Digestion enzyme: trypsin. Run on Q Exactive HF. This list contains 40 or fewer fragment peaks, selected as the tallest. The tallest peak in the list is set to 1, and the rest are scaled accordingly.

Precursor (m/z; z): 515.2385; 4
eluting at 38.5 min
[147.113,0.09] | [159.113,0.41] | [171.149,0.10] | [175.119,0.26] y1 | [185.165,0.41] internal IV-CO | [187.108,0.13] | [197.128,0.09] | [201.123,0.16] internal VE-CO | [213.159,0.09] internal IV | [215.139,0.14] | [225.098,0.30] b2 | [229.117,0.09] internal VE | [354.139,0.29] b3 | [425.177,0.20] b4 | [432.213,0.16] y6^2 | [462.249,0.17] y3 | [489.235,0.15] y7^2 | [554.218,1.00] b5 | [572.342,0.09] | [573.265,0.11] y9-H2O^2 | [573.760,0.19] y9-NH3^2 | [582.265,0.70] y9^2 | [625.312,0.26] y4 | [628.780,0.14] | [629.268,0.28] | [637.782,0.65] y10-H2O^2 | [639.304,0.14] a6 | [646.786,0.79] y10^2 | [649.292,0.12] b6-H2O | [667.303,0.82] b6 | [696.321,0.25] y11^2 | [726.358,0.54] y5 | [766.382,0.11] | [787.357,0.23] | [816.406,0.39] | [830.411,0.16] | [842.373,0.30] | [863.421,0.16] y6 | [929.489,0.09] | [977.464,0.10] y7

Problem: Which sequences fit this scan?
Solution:
  SHEAEIVEGENHTYC[Propionamide]IR [0.99]

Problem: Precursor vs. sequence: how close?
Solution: Theoretical m/z = 515.2391, thus error = -1.1 ppm.